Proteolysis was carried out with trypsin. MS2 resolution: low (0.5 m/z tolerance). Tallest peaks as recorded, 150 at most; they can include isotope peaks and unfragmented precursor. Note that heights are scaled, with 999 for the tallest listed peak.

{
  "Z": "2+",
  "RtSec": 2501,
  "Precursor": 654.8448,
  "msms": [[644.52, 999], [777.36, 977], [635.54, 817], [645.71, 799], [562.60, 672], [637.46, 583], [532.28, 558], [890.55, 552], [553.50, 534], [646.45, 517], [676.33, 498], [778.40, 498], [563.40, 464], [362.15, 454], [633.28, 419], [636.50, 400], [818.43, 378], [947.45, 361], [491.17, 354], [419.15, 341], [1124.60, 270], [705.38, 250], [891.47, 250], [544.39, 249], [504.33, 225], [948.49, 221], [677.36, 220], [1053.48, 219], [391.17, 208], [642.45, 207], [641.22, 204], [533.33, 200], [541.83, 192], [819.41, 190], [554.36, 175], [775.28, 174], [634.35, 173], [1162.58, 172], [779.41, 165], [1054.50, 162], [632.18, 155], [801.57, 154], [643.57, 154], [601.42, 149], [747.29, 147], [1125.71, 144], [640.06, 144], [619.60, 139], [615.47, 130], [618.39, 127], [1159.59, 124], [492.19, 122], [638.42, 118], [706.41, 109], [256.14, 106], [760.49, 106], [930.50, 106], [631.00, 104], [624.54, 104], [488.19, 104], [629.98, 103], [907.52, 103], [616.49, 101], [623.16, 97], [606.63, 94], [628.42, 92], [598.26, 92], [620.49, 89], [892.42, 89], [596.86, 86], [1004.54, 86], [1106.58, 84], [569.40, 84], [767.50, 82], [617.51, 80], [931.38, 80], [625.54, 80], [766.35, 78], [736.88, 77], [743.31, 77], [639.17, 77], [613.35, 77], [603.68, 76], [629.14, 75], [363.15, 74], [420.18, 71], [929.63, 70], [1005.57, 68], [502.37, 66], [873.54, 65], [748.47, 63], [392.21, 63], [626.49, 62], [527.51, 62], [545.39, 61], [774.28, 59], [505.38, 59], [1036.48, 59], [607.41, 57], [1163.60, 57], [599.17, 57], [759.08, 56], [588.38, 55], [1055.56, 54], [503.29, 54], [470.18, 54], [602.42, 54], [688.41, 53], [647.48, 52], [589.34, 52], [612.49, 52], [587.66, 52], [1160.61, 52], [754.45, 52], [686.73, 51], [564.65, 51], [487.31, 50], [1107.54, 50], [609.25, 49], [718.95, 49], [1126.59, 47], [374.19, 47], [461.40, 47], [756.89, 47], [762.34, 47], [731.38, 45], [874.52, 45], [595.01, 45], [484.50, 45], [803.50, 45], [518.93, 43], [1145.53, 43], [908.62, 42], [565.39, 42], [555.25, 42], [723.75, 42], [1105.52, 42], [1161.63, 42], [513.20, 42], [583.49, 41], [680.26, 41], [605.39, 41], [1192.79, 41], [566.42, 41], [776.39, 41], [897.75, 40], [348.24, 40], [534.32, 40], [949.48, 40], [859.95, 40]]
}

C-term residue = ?
Lysine (K).

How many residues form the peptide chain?
It has 12 residues.

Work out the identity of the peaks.
mz,ion
362.15,y3
491.17,y4
676.33,y6
777.36,y7
890.55,y8
1053.48,y9
1124.60,y10
598.26,y11^2+
256.14,b3
419.15,b4
532.28,b5
633.28,b6
747.29,b7
818.43,b8
947.45,b9
1162.58,b11
1036.48,y9-NH3
930.50,b9-NH3
1145.53,b11-NH3
391.17,a4
504.33,a5
605.39,a6
363.15,y3 isotope
420.18,b4 isotope
492.19,y4 isotope
533.33,b5 isotope
634.35,b6 isotope
677.36,y6 isotope
748.47,b7 isotope
778.40,y7 isotope
819.41,b8 isotope
891.47,y8 isotope
931.38,b9-NH3 isotope
948.49,b9 isotope
1054.50,y9 isotope
1125.71,y10 isotope
1163.60,b11 isotope

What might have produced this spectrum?
LAAYLTNAESQK
Probability correct: 99%

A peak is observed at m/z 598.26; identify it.
m/z 598.26 is due to y11^2+, that is, the last 11 residues (AAYLTNAESQK), charge 2+.

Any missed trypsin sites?
Zero missed sites.

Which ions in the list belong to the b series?
b3, b4, b5, b6, b7, b8, b9 and b11.